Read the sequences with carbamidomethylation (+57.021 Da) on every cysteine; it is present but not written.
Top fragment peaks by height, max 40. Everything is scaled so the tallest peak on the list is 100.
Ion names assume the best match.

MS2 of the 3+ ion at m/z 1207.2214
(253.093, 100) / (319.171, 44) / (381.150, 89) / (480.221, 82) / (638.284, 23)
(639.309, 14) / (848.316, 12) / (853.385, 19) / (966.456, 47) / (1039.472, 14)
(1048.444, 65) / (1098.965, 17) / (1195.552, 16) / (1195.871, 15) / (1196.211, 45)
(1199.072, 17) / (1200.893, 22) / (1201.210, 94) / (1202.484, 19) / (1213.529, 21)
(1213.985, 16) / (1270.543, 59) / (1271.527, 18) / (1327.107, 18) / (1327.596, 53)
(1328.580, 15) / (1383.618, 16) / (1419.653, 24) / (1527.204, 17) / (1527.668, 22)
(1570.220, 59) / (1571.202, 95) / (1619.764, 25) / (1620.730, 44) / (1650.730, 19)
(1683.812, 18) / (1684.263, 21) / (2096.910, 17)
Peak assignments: {"319.171": "y3", "638.284": "y6", "1048.444": "y19(2+)", "1098.965": "y20(2+)", "1213.529": "y22(2+)", "1270.543": "y23(2+)", "1327.107": "y24(2+)", "1383.618": "y25(2+)", "1570.220": "y29(2+)", "1619.764": "y30(2+)", "253.093": "b2", "381.150": "b3", "480.221": "b4", "853.385": "b8", "966.456": "b9", "1650.730": "b30(2+)", "639.309": "b12-NH3(2+)", "1200.893": "prec-H2O(3+)", "1201.210": "prec-NH3(3+)"}
Assignment: DHQVSNTALLNTQTPIYGTEHNSENTDFGDSGR selected as M+1
Certainty: 90%
Modifications: none
Chemical formula: C150H228N46O59
Calculated monoisotopic mass: 3617.6255 Da
Species: Homo sapiens
Stretches of unproven order: D1-H2, S5-A8, T12-Q13, P15-D27, F28-D30, S31-R33

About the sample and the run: The sample comes from Homo sapiens. Conditions of this sample: strain: U2OS; treatment: untreated; time: 0 h; extract: His10-SUMO-2 conjugate purification (denaturing). Proteins were cut into peptides with trypsin. The fragmentation method was HCD.